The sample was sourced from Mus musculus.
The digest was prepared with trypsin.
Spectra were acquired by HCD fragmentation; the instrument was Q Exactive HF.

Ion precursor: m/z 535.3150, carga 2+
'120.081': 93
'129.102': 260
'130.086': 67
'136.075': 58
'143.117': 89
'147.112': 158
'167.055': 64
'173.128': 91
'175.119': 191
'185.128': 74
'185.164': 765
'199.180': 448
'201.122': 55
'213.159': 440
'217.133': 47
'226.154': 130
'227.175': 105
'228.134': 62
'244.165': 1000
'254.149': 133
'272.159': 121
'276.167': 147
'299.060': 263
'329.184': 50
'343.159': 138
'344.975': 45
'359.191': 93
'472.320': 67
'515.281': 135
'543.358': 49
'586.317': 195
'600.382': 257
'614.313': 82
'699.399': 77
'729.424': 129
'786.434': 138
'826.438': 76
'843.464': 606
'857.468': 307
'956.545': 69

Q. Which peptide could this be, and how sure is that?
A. VLASLAGVDPK
How sure: 99%
Other candidates: -

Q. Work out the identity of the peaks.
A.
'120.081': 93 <none>
'129.102': 260 <y1-H2O>
'130.086': 67 <y1-NH3>
'136.075': 58 <none>
'143.117': 89 <none>
'147.112': 158 <y1>
'167.055': 64 <none>
'173.128': 91 <int SL-CO>
'175.119': 191 <none>
'185.128': 74 <int LA>
'185.164': 765 <a2>
'199.180': 448 <none>
'201.122': 55 <int SL>
'213.159': 440 <b2>
'217.133': 47 <none>
'226.154': 130 <y2-H2O>
'227.175': 105 <none>
'228.134': 62 <int AGV>
'244.165': 1000 <y2>
'254.149': 133 <int LAS-H2O>
'272.159': 121 <int LAS>
'276.167': 147 <none>
'299.060': 263 <none>
'329.184': 50 <none>
'343.159': 138 <int AGVD>
'344.975': 45 <none>
'359.191': 93 <y3>
'472.320': 67 <none>
'515.281': 135 <y5>
'543.358': 49 <none>
'586.317': 195 <y6>
'600.382': 257 <none>
'614.313': 82 <none>
'699.399': 77 <y7>
'729.424': 129 <none>
'786.434': 138 <y8>
'826.438': 76 <none>
'843.464': 606 <none>
'857.468': 307 <y9>
'956.545': 69 <none>

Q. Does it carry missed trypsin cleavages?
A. None present.

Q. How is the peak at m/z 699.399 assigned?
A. The signal at m/z 699.399 corresponds to y7, namely the last 7 residues (LAGVDPK), charge 1+.

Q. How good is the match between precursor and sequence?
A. The calculated value is m/z 535.3162, and the resulting error is -2.3 ppm.

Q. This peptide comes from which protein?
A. Centrosomal protein of 120 kDa (Cep120, Q7TSG1), residues 155 to 165.